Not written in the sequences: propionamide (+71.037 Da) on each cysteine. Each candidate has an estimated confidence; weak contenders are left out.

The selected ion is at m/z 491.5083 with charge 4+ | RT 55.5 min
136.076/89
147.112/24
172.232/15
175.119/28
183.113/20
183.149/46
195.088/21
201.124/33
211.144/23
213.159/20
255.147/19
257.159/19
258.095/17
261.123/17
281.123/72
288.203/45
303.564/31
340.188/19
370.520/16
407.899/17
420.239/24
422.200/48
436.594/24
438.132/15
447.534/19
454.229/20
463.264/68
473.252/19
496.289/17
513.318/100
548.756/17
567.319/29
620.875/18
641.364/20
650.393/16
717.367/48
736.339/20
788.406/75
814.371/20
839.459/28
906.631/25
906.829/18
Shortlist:
1. PLENLEEEGLPKNPDLR (prob. 0.90)
Chemical formula: C85H139N23O30; Calculated monoisotopic mass: 1962.0058 Da; Explained intensity: 22%; Protein: 26S proteasome non-ATPase regulatory subunit 6 (PSMD6, Q3T0B2); Position in protein: 2-18; Protein's organism: Bos taurus; Observed mass: 1962.004 Da; Order not fixed by the main ion series: P1-L2, E6-L10, P11-D15
Fragment ions:
183.149	a2
288.203	y2
567.319	b5
839.459	y7
175.119	y1
420.239	y7++
211.144	b2
454.229	b4
340.188	b3
496.289	y9-H2O++

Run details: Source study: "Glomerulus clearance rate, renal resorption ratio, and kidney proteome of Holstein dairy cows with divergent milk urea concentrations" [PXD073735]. Origin (species): Bos taurus. Enzyme used for proteolysis: trypsin. MS instrument: Q Exactive HF.